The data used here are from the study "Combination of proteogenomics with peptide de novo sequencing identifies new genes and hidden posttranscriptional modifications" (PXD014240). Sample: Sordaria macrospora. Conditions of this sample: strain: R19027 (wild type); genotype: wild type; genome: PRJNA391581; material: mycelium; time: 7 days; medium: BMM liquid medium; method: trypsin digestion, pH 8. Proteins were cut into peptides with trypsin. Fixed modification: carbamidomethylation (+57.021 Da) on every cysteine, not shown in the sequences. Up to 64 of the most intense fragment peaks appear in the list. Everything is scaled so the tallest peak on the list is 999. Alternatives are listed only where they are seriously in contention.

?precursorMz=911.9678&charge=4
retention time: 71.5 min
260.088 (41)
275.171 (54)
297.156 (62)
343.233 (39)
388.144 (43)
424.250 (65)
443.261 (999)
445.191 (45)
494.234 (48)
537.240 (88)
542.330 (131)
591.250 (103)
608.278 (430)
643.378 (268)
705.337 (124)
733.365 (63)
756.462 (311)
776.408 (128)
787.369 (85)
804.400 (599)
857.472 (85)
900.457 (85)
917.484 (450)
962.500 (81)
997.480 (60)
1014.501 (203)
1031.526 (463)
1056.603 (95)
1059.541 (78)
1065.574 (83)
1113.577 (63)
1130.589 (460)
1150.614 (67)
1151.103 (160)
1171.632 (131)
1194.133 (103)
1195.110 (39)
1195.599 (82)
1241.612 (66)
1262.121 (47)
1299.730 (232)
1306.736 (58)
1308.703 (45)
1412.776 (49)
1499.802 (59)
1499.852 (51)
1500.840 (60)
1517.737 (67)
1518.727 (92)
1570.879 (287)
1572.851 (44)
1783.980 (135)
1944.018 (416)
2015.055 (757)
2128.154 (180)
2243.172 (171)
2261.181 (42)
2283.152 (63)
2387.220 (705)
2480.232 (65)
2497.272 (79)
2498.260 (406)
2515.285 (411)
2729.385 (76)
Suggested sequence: APPNNNPVLNVQSGDIACNVASIKDSNVLTVPAGAK
Confidence in the match: 90%
Elemental formula: C155H258N46O53S
Error: -5.7 ppm
Explained intensity: 84%
Stretches of unproven order: A1-N5, S13-G14, N19-V20, S22-I23, S26-V28, P32-A33, G34-K36
Fragment assignments: 275.171 [y3] | 443.261 [y5] | 542.330 [y6] | 643.378 [y7] | 756.462 [y8] | 1056.603 [y11] | 1171.632 [y12] | 1299.730 [y13] | 1499.852 [y15] | 1570.879 [y16] | 1783.980 [y18] | 1944.018 [y19] | 2015.055 [y20] | 2128.154 [y21] | 2243.172 [y22] | 2387.220 [y24] | 2515.285 [y25] | 494.234 [b5] | 608.278 [b6] | 705.337 [b7] | 804.400 [b8] | 917.484 [b9] | 1031.526 [b10] | 1130.589 [b11] | 1517.737 [b15] | 2283.152 [y23-NH3] | 2497.272 [y25-H2O] | 2498.260 [y25-NH3] | 591.250 [b6-NH3] | 787.369 [b8-NH3] | 900.457 [b9-NH3] | 1014.501 [b10-NH3] | 1113.577 [b11-NH3] | 776.408 [a8] | 260.088 [internal SGD] | 297.156 [internal PAGA] | 388.144 [internal QSGD] | 537.240 [internal PPNNN]